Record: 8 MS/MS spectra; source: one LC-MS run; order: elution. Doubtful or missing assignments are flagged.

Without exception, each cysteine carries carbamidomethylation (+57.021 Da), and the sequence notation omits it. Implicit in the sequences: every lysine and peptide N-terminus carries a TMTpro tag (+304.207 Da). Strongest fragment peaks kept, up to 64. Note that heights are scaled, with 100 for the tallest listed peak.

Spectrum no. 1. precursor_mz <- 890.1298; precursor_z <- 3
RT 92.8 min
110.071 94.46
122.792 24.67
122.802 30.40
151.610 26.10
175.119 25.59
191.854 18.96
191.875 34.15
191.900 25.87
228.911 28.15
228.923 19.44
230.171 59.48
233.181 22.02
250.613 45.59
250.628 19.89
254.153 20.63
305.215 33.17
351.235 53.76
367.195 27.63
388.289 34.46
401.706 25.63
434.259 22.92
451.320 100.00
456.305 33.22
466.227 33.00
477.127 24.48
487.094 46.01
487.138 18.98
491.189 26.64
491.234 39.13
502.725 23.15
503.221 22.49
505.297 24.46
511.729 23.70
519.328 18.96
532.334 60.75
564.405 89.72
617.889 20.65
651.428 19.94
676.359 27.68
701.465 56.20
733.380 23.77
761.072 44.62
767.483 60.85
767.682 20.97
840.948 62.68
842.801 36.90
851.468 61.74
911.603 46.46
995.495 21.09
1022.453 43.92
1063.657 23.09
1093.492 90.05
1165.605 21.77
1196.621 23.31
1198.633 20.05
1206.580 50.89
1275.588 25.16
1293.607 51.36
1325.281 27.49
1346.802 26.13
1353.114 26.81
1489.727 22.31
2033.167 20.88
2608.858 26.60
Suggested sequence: EAGNGCEAISPVTS[+79.9663]PLHLK
Chance of being right: 90%
Also possible: EAGNGCEAISPVT[+79.9663]SPLHLK, 5%
Formula: C100[13C]14H189N26[15N]4O38PS
Ions assigned, assuming the first: 110.071 = imm(H) | 305.215 = whole tag | 351.235 = y3^2 | 434.259 = b1 | 451.320 = y1 | 456.305 = y5^2 | 505.297 = b2 | 564.405 = y2 | 676.359 = b4 | 701.465 = y3 | 733.380 = b5 | 911.603 = y5 | 1022.453 = b7 | 1093.492 = b8 | 1206.580 = b9 | 1275.588 = b10-18 | 1293.607 = b10 | 1489.727 = b12

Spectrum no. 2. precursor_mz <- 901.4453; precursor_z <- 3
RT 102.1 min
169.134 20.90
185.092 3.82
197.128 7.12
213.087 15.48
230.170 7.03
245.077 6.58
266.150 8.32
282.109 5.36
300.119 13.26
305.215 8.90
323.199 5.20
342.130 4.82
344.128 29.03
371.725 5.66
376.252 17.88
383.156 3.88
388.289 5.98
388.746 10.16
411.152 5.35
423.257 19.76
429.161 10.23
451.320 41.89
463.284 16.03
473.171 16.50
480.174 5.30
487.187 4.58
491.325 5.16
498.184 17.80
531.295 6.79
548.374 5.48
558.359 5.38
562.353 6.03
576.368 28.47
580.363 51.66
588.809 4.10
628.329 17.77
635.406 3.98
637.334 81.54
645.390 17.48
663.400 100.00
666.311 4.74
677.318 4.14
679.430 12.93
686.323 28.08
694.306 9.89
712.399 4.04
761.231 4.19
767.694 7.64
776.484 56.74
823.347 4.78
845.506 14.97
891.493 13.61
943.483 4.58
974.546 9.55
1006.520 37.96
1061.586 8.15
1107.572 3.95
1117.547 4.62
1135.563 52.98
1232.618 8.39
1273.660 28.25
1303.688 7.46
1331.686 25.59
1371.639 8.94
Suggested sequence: ASLSPMDEPVPDSES[+79.9663]PVEK
Chance of being right: 99%
Also possible: none found
Formula: C101[13C]14H187N22[15N]4O43PS
Ions assigned: 169.134 = int. PV-28 | 185.092 = int. SP | 197.128 = int. PV | 213.087 = int. PD | 245.077 = int. DE | 282.109 = int. PDS-18 | 300.119 = int. PDS | 305.215 = whole tag | 342.130 = int. DEP | 344.128 = int. PMD | 376.252 = b1 | 388.746 = y4^2 | 423.257 = y5-98^2 | 429.161 = int. PDSE | 451.320 = y1 | 463.284 = b2 | 473.171 = int. PMDE | 531.295 = y7-98^2 | 548.374 = a3 | 558.359 = b3-18 | 562.353 = y2-18 | 576.368 = b3 | 580.363 = y2 | 588.809 = y8-98^2 | 635.406 = a4 | 637.334 = y9-98^2 | 645.390 = b4-18 | 663.400 = b4 | 677.318 = y9-18^2 | 679.430 = y3 | 686.323 = y9^2 | 776.484 = y4 | 845.506 = y5-98 | 891.493 = b6 | 943.483 = y5 | 974.546 = y6-98 | 1006.520 = b7 | 1061.586 = y7-98 | 1107.572 = a8 | 1117.547 = b8-18 | 1135.563 = b8 | 1232.618 = b9 | 1273.660 = y9-98 | 1303.688 = a10 | 1331.686 = b10 | 1371.639 = y9

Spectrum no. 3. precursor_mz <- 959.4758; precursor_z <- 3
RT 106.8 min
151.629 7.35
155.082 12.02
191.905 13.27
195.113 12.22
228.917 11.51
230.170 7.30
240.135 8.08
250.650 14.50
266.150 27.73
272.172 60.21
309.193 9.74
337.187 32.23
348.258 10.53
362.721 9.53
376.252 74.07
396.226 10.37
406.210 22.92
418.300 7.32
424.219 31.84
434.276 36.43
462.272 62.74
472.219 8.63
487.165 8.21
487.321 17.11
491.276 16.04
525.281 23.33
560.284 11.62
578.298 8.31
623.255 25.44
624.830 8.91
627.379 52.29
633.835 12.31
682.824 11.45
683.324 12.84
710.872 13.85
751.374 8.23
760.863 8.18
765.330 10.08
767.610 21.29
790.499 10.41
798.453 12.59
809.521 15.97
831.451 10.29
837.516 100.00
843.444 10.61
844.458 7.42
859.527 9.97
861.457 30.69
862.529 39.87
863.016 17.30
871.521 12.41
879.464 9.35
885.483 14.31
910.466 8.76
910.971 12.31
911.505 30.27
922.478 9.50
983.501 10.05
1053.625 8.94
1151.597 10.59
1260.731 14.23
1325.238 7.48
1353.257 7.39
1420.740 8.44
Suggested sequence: APPGPLPPAASPGPPAAS[+79.9663]PPAAPSS[+79.9663]PR
Chance of being right: 85%
Also possible: none found
Formula: C117[13C]7H197N31[15N]2O41P2
Ions assigned: 240.135 = int. PAA | 266.150 = int. PPA | 272.172 = y2 | 337.187 = int. PPAA | 348.258 = a1 | 376.252 = b1 | 424.219 = int. PPAAS | 462.272 = int. PPGPL | 525.281 = y5-98 | 623.255 = y5 | 627.379 = b4 | 682.824 = y14-98^2 | 683.324 = y14-98^2 13C | 765.330 = y7 | 809.521 = a6 | 837.516 = b6 | 861.457 = y9-98 | 1260.731 = b11

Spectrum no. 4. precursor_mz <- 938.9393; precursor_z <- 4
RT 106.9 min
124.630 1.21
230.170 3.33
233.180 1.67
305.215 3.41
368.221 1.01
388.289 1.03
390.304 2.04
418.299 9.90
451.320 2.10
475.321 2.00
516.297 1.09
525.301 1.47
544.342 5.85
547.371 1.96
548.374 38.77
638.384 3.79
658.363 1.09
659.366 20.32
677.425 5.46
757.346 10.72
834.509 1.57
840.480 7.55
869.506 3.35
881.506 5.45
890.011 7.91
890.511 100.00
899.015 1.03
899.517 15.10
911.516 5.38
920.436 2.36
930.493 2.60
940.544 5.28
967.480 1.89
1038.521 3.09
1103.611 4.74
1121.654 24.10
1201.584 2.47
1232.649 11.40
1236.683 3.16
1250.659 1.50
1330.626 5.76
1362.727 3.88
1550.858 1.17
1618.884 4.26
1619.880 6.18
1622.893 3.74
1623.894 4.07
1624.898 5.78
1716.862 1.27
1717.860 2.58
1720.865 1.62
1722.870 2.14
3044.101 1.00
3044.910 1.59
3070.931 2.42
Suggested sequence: GYLPVQSVLESDCSETPASS[+79.9663]PMLPHADTHSR
Chance of being right: 35%
Also possible: GYLPVQS[+79.9663]VLESDCSETPASSPMLPHADTHSR, 15%
Ions assigned, assuming the first: 305.215 = whole tag | 525.301 = b2 | 638.384 = b3 | 834.509 = b5 | 920.436 = y8 | 1330.626 = y12-98

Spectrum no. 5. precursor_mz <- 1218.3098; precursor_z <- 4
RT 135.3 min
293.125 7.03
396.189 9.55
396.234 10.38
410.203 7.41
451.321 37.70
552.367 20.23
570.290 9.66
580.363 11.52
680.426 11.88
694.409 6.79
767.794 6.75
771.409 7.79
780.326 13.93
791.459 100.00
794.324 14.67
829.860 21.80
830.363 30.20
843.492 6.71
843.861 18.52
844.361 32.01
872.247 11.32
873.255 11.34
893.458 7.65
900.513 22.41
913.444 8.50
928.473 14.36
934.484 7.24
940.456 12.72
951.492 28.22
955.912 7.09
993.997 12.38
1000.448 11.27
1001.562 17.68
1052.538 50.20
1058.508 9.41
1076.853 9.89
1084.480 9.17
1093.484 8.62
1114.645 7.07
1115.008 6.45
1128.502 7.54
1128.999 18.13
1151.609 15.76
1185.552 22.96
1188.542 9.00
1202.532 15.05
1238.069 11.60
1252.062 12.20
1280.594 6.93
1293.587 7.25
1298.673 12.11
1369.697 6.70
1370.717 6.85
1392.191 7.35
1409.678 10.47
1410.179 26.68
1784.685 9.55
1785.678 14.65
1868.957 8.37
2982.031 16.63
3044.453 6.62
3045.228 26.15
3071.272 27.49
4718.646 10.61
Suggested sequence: KGELM[+15.9949]ENDQDAMEYS[+79.9663]S[+79.9663]EEEEVDLQTALTGYQTK
Chance of being right: 30%
Also possible: KGELM[+15.9949]ENDQDAMEYSS[+79.9663]EEEEVDLQT[+79.9663]ALTGYQTK, 15%; KGELM[+15.9949]ENDQDAMEYS[+79.9663]SEEEEVDLQT[+79.9663]ALTGYQTK, 15%; KGELM[+15.9949]ENDQDAMEY[+79.9663]SS[+79.9663]EEEEVDLQTALTGYQTK, 10%
Ions assigned, assuming the first: 451.321 = y1 | 552.367 = y2 | 680.426 = y3 | 771.409 = b8^2 | 843.492 = y4 | 900.513 = y5 | 928.473 = b11^2 | 993.997 = b12^2 | 1001.562 = y6 | 1058.508 = b13^2 | 1114.645 = y7

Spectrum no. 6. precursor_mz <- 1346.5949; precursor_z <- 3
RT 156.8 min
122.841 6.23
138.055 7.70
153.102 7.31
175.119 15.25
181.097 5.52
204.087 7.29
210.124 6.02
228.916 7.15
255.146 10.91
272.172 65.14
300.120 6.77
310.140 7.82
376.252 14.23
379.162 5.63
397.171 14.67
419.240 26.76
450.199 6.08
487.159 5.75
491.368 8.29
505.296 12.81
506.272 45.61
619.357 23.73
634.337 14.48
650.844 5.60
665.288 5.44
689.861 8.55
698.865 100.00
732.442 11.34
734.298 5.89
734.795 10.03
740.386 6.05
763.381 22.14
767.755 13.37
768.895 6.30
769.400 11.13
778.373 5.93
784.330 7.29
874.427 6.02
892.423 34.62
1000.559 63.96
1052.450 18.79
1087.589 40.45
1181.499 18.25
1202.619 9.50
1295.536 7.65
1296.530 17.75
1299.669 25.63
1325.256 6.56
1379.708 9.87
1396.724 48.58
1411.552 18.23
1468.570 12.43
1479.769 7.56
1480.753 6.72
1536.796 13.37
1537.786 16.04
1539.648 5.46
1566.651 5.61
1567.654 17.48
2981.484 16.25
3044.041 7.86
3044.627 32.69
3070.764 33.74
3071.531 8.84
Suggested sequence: AEEEECENDGVGGSLLCSYGT[+79.9663]PPDSPGNLLSFPR
Chance of being right: 95%
Also possible: none found
Formula: C161[13C]7H259N42[15N]2O65PS2
Ions assigned: 175.119 = y1 | 210.124 = y3^2 | 255.146 = y2-17 | 272.172 = y2 | 300.120 = int. PDS | 310.140 = int. PPD | 376.252 = b1 | 397.171 = int. PPDS | 419.240 = y3 | 505.296 = b2 | 506.272 = y4 | 619.357 = y5 | 634.337 = b3 | 689.861 = y13-18^2 | 698.865 = y13^2 | 732.442 = y6 | 740.386 = y14-98^2 | 763.381 = b4 | 768.895 = y15-98^2 | 769.400 = y15-98^2 13C | 892.423 = b5 | 1000.559 = y9 | 1052.450 = b6 | 1087.589 = y10 | 1181.499 = b7 | 1202.619 = y11 | 1295.536 = b8 | 1299.669 = y12 | 1379.708 = y13-17 | 1396.724 = y13 | 1479.769 = y14-98 | 1566.651 = b11

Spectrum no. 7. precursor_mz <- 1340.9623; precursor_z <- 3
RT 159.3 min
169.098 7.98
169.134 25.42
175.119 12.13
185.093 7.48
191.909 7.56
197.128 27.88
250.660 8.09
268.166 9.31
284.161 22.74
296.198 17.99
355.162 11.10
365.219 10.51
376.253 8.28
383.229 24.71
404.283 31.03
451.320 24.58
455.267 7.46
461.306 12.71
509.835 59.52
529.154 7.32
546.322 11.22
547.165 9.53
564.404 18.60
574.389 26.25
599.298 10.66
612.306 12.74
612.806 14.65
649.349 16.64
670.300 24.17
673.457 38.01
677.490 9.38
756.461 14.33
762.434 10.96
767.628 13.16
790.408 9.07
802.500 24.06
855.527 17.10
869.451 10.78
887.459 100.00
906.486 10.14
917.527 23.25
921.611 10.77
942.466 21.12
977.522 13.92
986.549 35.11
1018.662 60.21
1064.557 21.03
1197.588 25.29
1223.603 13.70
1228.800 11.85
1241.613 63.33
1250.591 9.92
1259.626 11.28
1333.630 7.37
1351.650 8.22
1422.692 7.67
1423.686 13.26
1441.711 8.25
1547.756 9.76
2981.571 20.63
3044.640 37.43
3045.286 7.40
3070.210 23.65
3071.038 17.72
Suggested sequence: VGLVEDS[+79.9663]PSTAGDGDDSPVVSLTVPSTS[+79.9663]PPSSSGLSR
Chance of being right: 60%
Also possible: VGLVEDS[+79.9663]PSTAGDGDDSPVVSLTVPS[+79.9663]TSPPSSSGLSR, 15%; VGLVEDS[+79.9663]PSTAGDGDDSPVVSLTVPST[+79.9663]SPPSSSGLSR, 5%
Ions assigned, assuming the first: 175.119 = y1 | 284.161 = int. SPV | 296.198 = int. PVV | 383.229 = int. SPVV | 404.283 = b1 | 461.306 = b2 | 574.389 = b3 | 670.300 = y13^2 | 673.457 = b4 | 790.408 = y8 | 802.500 = b5 | 869.451 = y9-18 | 887.459 = y9 | 917.527 = b6 | 986.549 = b7-98 | 1241.613 = y13-98 | 1250.591 = b9-18 | 1351.650 = b10-18 | 1422.692 = b11-18 | 1423.686 = b11-18 13C

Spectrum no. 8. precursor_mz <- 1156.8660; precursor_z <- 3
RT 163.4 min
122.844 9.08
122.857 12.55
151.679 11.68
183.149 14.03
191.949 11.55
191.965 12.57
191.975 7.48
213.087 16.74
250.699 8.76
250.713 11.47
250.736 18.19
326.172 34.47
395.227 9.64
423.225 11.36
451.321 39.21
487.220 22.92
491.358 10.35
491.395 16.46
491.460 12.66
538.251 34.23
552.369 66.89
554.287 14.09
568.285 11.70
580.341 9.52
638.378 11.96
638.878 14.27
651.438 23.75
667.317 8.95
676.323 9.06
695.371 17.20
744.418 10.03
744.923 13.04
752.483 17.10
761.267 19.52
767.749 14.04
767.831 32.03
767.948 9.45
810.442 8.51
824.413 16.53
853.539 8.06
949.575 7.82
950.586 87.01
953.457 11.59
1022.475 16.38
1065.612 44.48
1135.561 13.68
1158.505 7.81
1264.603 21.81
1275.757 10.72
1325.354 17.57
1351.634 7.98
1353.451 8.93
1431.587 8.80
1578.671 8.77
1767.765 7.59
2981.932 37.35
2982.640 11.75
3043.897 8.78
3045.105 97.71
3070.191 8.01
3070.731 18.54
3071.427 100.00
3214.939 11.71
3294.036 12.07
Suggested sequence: QFDEES[+79.9663]LESFSS[+79.9663]MPDPIDPTTVTK
Chance of being right: 55%
Also possible: QFDEES[+79.9663]LESFS[+79.9663]SMPDPIDPTTVTK, 40%
Ions assigned, assuming the first: 326.172 = int. DPI | 423.225 = int. PDPI | 451.321 = y1 | 538.251 = int. PDPID | 552.369 = y2 | 580.341 = b2 | 638.378 = y9^2 | 638.878 = y9^2 13C | 651.438 = y3 | 695.371 = b3 | 744.418 = y11^2 | 744.923 = y11^2 13C | 752.483 = y4 | 824.413 = b4 | 853.539 = y5 | 950.586 = y6 | 953.457 = b5 | 1022.475 = b6-98 | 1065.612 = y7 | 1135.561 = b7-98 | 1264.603 = b8-98 | 1275.757 = y9 | 1351.634 = b9-98 | 1578.671 = b10-18

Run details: Derived from Mus musculus. Whole brains snap-frozen, trypsin-digested, fractionated by solid-phase extraction; phosphopeptides enriched by site-specific antibody immunoaffinity (protein A beads); LC-MS/MS on Orbitrap Fusion. Recorded for this sample: material: whole brain; time: postnatal day 21; extract: phosphopeptide immunoaffinity enrichment. Protein digestion was performed with trypsin. Mass spectrometer: Orbitrap Fusion. Fragmentation method: HCD.